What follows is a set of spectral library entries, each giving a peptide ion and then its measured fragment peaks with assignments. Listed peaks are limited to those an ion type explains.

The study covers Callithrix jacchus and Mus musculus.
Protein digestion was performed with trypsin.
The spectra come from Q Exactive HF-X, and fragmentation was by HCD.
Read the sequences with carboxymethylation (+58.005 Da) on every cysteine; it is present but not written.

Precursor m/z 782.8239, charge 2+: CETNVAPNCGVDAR
889.383 [999] (y8)
960.418 [773] (y9)
246.155 [405] (y2)
291.064 [314] (b2)
175.119 [180] (y1)
216.097 [178] (internal-TN)
605.219 [174] (b5)
315.166 [139] (internal-TNV)
263.070 [127] (a2)
1173.520 [108] (y11)
506.149 [93] (b4)
1059.480 [91] (y10)
488.145 [90] (b4-H2O)
134.027 [76] (a1)
214.118 [73] (internal-NV)
792.339 [71] (y7)
How sure: confident, 99%

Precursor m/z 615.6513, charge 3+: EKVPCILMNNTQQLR
873.453 [999] (y7)
175.119 [858] (y1)
357.214 [660] (b3)
759.414 [589] (y6)
240.134 [578] (b2-H2O)
544.322 [533] (y4)
1004.489 [526] (y8)
645.367 [489] (y5)
728.363 [481] (b6)
856.431 [409] (y7-NH3)
258.145 [380] (b2)
987.466 [346] (y8-NH3)
158.092 [283] (y1-NH3)
742.388 [250] (y6-NH3)
288.203 [247] (y2)
710.346 [242] (b6-H2O)
339.207 [241] (b3-H2O)
416.260 [241] (y3)
485.239 [229] (internal-PCIL)
How sure: confident, 99%

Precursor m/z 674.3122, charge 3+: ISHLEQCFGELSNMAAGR
706.328 [999] (y7)
374.212 [509] (y4)
175.119 [463] (y1)
708.363 [406] (b6)
619.296 [395] (y6)
173.128 [388] (a2)
819.415 [321] (y8)
505.256 [320] (y5)
303.177 [318] (y3)
201.123 [291] (b2)
1202.510 [283] (b10)
869.378 [226] (b7)
187.071 [219] (internal-GE)
183.112 [197] (b2-H2O)
1005.476 [184] (y10)
232.141 [162] (y2)
338.183 [157] (b3)
580.310 [144] (b5)
1073.468 [121] (b9)
1016.454 [104] (b8)
451.266 [98] (b4)
158.092 [97] (y1-NH3)
How sure: confident, 99%